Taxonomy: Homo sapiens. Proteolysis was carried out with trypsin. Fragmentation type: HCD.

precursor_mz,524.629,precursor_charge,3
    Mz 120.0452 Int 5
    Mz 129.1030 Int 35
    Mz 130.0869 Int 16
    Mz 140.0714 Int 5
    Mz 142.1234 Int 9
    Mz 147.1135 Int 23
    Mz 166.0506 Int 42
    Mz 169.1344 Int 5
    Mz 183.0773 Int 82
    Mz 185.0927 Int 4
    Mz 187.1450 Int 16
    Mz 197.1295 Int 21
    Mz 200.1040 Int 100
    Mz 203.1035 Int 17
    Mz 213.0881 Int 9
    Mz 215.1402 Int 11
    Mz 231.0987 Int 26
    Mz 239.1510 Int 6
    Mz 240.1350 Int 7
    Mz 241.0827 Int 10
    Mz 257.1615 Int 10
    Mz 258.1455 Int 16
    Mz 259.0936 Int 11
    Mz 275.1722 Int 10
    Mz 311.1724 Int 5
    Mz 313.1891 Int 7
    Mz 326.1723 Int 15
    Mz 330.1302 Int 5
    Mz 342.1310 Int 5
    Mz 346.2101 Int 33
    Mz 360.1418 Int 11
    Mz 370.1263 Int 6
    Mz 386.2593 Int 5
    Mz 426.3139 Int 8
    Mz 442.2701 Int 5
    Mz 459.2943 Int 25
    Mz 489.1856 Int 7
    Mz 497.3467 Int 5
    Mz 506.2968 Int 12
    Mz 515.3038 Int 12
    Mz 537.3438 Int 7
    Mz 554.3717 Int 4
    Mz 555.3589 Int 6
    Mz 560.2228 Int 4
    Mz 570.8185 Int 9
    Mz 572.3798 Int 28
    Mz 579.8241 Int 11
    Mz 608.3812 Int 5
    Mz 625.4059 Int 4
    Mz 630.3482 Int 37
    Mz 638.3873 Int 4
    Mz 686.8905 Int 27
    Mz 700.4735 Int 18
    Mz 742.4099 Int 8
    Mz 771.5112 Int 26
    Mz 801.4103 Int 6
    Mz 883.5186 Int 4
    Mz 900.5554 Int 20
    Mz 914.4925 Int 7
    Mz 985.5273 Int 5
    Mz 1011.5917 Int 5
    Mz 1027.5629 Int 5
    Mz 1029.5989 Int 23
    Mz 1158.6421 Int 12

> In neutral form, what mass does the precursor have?
1570.865 Da, found by subtracting 1.00728 from the m/z and multiplying the difference by 3.

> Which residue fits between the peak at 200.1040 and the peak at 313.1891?
They sit 113.0851 apart, and that matches leucine or isoleucine (L/I) (residue mass 113.0841).

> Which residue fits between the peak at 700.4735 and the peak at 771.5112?
Measured gap 71.0377 versus residue mass 71.0371: a match to alanine (A).

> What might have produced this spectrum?
AQITEEEAKLLAQK
Certainty: 0.99

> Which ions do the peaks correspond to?
129.1030,y1-H2O
130.0869,y1-NH3
147.1135,y1
183.0773,b2-NH3
187.1450,int(IT-CO)
197.1295,int(IT-H2O)
200.1040,b2
203.1035,int(TE-CO)
213.0881,int(TE-H2O)
215.1402,int(IT)
231.0987,int(TE)
241.0827,int(EE-H2O)
257.1615,y2-H2O
258.1455,y2-NH3
259.0936,int(EE)
275.1722,y2
313.1891,b3
330.1302,int(EEA)
342.1310,int(TEE-H2O)
346.2101,y3
360.1418,int(TEE)
386.2593,y7^2
442.2701,y4-NH3
459.2943,y4
489.1856,int(TEEE)
506.2968,y9-H2O^2
515.3038,y9^2
570.8185,y10-H2O^2
572.3798,y5
579.8241,y10^2
630.3482,y11^2
686.8905,y12^2
700.4735,y6
742.4099,y13-NH3^2
771.5112,y7
900.5554,y8
1011.5917,y9-H2O
1029.5989,y9
1158.6421,y10